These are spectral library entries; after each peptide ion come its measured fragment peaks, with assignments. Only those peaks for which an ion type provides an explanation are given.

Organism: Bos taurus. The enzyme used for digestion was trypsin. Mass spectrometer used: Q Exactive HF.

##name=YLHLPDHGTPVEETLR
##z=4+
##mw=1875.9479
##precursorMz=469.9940
peak_mz, Abundance, Ion
136.076, 0.296, imm Y
175.119, 1.000, y1
288.203, 0.225, y2
389.249, 0.544, y3
414.213, 0.355, b3
427.216, 0.157, TPVE internal
429.228, 0.205, y15++++
500.281, 0.175, y4-H2O
508.752, 0.368, b9-H2O++
517.753, 0.688, b9++
518.294, 0.517, y4
566.288, 0.245, b10++
629.324, 0.293, y5-H2O
647.336, 0.583, y5
//
Confidence: 99%

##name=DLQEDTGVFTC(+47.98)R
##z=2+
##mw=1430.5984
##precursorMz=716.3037
peak_mz, Abundance, Ion
101.071, 0.306, imm Q
120.081, 0.150, imm F
175.119, 0.767, y1
201.124, 0.656, a2
229.118, 0.289, b2
240.098, 0.054, QE-H2O internal
258.107, 0.151, QE internal
326.112, 0.591, y2
357.175, 0.134, b3
427.159, 0.550, y3
486.224, 0.048, b4
574.228, 1.000, y4
730.318, 0.183, y6
831.362, 0.083, y7
//
Confidence: 90%

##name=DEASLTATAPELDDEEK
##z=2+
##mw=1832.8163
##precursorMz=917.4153
peak_mz, Abundance, Ion
217.083, 0.141, a2
245.077, 0.306, b2
316.115, 0.217, b3
385.135, 0.291, b4-H2O
403.144, 0.175, b4
498.220, 0.136, b5-H2O
520.224, 0.114, y4
599.265, 0.118, b6-H2O
974.423, 1.000, y8
1045.465, 0.526, y9
1146.513, 0.461, y10
1217.537, 0.378, y11
1318.599, 0.407, y12
//
Confidence: 99%